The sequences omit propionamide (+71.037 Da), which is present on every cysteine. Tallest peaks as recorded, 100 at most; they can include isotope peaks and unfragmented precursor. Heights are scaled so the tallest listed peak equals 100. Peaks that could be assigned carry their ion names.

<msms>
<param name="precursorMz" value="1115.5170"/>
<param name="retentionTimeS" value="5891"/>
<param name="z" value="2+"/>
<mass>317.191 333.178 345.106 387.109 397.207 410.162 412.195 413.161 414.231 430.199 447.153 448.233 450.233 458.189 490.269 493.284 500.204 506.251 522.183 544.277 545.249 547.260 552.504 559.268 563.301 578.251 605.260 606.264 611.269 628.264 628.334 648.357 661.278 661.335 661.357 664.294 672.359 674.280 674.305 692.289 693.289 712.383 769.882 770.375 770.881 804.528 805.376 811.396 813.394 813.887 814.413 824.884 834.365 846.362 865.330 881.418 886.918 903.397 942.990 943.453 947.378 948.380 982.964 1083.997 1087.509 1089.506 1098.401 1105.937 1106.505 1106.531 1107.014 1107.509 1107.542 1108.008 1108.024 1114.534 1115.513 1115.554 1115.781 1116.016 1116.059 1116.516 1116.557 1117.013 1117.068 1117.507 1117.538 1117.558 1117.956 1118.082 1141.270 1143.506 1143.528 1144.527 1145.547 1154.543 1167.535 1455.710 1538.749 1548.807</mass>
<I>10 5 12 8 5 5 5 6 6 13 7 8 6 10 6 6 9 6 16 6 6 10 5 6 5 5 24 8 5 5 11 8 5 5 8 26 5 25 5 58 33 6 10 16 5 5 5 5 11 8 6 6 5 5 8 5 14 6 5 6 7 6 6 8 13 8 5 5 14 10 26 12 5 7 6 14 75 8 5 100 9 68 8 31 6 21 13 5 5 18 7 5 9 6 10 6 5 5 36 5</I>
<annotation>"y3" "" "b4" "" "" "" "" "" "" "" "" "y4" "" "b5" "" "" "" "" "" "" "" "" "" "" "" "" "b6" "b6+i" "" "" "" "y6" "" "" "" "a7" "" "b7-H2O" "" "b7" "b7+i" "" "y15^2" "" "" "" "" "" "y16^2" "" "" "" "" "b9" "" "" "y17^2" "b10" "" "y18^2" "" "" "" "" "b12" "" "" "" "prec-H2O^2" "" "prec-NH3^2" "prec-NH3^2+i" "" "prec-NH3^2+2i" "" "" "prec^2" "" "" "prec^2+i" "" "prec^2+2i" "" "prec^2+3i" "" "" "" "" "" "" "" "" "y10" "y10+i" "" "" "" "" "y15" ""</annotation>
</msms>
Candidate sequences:
* DGDGIFSPGGAISNMYSIMAAR [90%]
Calculated monoisotopic mass: 2229.0194 Da
Explained intensity: 57%
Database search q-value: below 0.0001
Precursor neutral mass: 2229.019 Da
Residues the ladder does not order: D1-G4, P8-G9, A11-I12, S13-Y16, S17-I18, A20-R22

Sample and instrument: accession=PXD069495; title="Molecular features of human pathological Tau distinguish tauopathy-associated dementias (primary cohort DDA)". The sample under study is from Homo sapiens. Sample conditions: material: cerebral cortex; clinical group: chronic traumatic encephalopathy; extract: sarkosyl-insoluble fraction. The protease here was trypsin. Tandem mass spectra were obtained on timsTOF Pro.